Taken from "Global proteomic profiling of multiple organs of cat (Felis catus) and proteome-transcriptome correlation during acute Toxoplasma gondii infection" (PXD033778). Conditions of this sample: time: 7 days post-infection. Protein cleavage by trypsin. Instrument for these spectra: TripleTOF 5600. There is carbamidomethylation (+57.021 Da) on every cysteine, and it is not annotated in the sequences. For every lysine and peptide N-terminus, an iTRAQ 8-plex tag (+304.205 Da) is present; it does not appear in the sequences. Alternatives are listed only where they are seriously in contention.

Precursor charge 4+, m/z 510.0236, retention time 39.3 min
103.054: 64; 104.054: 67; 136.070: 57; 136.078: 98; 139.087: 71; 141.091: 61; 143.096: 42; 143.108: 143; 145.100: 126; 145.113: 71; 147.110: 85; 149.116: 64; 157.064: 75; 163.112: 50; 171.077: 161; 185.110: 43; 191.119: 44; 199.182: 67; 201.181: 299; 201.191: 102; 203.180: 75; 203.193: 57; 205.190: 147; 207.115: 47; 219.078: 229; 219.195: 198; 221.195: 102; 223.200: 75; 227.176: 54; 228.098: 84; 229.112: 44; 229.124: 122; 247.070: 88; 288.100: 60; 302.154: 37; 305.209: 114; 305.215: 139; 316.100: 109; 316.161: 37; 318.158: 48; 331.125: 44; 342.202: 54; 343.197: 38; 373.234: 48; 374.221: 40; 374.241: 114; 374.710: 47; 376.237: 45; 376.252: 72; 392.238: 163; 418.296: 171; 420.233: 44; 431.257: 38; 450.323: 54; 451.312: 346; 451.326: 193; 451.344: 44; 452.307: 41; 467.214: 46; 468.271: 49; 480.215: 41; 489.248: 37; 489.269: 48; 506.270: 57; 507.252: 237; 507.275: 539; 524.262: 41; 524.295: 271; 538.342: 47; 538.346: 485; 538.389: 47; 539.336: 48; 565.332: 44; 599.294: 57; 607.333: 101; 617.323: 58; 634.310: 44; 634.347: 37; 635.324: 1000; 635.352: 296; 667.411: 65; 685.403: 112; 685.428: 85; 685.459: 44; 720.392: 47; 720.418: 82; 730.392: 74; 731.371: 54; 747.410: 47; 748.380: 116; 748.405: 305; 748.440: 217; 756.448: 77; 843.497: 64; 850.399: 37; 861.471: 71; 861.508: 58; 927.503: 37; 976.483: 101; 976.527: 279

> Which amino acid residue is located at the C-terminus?
K, lysine.

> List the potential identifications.
1) SDQLLDMSSAFSK | 99%

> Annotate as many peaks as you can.
104.054 = immonium M, 305.209 = whole tag, 342.202 = internal-LLD, 392.238 = b1, 451.312 = y1, 489.269 = b2-H2O, 507.275 = b2, 538.346 = y2, 607.333 = a3, 617.323 = b3-H2O, 635.324 = b3, 667.411 = y3-H2O, 685.428 = y3, 720.418 = a4, 730.392 = b4-H2O, 731.371 = b4-NH3, 748.405 = b4, 756.448 = y4, 843.497 = y5, 861.508 = b5, 976.527 = b6

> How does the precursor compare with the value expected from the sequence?
The calculated m/z equals 510.0250; accordingly, the error equals -2.8 ppm.

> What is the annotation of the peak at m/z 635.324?
The ion b3 accounts for m/z 635.324: the first 3 residues (SDQ), charge 1+.

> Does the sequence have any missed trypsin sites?
None present.